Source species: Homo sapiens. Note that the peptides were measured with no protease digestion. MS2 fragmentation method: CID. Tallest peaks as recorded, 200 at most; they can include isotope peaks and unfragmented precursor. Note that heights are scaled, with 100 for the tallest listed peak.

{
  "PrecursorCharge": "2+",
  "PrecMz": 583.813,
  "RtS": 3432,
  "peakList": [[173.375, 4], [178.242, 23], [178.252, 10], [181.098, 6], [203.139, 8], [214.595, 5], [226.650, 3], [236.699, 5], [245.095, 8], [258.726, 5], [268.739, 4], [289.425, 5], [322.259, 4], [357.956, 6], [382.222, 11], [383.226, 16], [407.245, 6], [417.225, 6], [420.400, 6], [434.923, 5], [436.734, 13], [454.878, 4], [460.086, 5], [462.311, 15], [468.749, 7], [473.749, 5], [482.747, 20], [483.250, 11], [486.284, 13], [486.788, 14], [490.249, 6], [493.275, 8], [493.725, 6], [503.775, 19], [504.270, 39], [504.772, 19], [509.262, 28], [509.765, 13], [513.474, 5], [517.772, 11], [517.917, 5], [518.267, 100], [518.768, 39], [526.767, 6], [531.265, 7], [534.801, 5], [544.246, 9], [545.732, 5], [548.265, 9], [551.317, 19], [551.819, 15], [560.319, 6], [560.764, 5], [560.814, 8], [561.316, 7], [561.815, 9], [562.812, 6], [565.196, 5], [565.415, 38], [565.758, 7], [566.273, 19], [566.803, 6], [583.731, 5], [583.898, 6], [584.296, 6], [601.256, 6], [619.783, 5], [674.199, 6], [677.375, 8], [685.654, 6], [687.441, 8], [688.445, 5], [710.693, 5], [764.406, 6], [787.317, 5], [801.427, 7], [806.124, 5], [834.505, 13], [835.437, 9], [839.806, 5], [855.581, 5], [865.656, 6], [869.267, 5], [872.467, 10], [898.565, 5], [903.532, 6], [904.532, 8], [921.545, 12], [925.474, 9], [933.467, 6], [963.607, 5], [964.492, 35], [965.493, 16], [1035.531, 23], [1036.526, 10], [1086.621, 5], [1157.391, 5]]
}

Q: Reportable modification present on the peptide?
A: No modification to report.

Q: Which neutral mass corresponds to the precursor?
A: Taking the proton mass 1.00728 off the m/z and then multiplying by 2 gives 1165.611 Da.

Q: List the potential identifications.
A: YPRFLSAEAI [99%]

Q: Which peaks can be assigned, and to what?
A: 203.14 y2 | 490.25 y5 | 417.23 b3 | 677.38 b5 | 764.41 b6 | 835.44 b7 | 964.49 b8 | 482.75 b8(2+) | 1035.53 b9 | 518.27 b9(2+) | 493.28 y9-H2O(2+) | 473.75 b8-H2O(2+) | 509.26 b9-H2O(2+) | 483.25 b8(2+) isotope | 509.77 b9-H2O(2+) isotope | 518.77 b9(2+) isotope | 965.49 b8 isotope | 1036.53 b9 isotope

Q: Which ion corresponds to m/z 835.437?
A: mz=835.437; ion=b7; description=the first 7 residues (YPRFLSA), charge 1+

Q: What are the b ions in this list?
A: b3, b5, b6, b7, b8 and b9.